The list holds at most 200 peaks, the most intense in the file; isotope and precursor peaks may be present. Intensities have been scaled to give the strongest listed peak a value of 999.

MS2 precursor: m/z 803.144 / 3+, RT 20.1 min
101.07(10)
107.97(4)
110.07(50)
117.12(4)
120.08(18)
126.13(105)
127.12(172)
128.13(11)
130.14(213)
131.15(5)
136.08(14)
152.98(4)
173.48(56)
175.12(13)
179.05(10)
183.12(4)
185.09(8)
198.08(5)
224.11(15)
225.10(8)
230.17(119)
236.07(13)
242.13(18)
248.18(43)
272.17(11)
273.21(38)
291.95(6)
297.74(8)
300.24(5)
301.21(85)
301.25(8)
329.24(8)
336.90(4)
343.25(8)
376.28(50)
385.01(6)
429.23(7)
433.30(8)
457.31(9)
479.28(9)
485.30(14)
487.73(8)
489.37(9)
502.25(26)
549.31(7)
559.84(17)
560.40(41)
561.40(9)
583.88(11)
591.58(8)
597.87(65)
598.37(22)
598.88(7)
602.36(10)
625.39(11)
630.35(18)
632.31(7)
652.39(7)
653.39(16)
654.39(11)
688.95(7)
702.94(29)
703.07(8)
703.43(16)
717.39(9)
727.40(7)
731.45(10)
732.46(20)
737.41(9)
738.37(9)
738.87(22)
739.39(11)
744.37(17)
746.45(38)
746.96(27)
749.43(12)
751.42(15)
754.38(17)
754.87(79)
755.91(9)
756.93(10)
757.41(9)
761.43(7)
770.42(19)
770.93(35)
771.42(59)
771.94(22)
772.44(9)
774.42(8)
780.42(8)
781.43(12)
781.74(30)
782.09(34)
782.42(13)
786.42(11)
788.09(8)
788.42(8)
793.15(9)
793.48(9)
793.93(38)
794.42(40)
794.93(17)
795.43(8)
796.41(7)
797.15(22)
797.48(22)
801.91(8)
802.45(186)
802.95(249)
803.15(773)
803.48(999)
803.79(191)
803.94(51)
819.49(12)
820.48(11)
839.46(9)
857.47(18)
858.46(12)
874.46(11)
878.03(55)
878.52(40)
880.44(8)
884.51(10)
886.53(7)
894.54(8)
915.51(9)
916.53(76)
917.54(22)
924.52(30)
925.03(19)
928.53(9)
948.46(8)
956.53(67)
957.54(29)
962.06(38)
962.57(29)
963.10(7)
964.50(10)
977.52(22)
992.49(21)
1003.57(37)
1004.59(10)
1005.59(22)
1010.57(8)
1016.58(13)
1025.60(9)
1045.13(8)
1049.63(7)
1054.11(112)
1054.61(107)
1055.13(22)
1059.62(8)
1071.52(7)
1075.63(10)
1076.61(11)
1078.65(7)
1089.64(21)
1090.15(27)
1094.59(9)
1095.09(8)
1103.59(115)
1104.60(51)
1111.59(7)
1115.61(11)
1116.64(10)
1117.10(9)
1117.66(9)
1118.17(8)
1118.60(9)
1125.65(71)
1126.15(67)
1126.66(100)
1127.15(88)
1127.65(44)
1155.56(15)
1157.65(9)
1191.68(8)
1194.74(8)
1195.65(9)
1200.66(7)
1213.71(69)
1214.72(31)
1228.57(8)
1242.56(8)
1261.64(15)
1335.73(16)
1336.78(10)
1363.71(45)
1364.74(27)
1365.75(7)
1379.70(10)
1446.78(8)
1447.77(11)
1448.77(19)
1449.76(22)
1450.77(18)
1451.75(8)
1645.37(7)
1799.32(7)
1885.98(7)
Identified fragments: reporter = 126.13 | reporter = 127.12 | reporter = 128.13 | reporter = 130.14 | reporter = 131.15 | tag ion = 230.17 | a1 = 273.21 | b1 = 301.21 | y1 = 376.28 | a3 = 457.31 | b3 = 485.30 | y2 = 489.37 | y3 = 560.40 | y3 13C = 561.40 | b8^2+ = 597.87 | b8^2+ 13C = 598.37 | a5 = 625.39 | b5 = 653.39 | b5 13C = 654.39 | b10^2+ = 702.94 | y17^3+ = 703.07 | b11^2+ = 746.45 | parent-H2O^3+ = 797.15 | parent-H2O^3+ 13C = 797.48 | y6 = 819.49 | y13^2+ = 878.03 | y13^2+ 13C = 878.52 | b15-H2O^2+ = 915.51 | y7 = 916.53 | b15^2+ = 924.52 | b15^2+ 13C = 925.03 | y15^2+ = 962.06 | y15^2+ 13C = 962.57 | y8 = 1003.57 | y8 13C = 1004.59 | y16^2+ = 1005.59 | b17^2+ = 1016.58 | y17-H2O^2+ = 1045.13 | y17^2+ = 1054.11 | y17^2+ 13C = 1054.61 | y9 = 1116.64 | b8 = 1194.74 | y10 = 1213.71
Match: (tmt)-APSPAPSK(tmt)PLSPSGDALK(tmt) 99%
Backbone bonds with an ion: 12 of 17
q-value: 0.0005
Protein: Protein kinase domain-containing protein (CHLRE_17g700133v5, A0A2K3CNV4)
Precursor neutral mass: 2406.410 Da
Order not fixed by the main ion series: P4-A5, P6-K8, S13-D15

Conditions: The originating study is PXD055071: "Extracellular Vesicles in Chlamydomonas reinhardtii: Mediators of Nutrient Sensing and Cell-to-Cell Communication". This sample is of Chlamydomonas reinhardtii origin. The study examines extracellular vesicles released by the green microalga Chlamydomonas reinhardtii at different growth stages and under nitrogen depletion. EV proteomes were compared across logarithmic growth, nitrogen depletion and plateau (stationary) stage cultures, each in triplicate. The protease here was trypsin. Instrument = Orbitrap Fusion; fragmentation = HCD.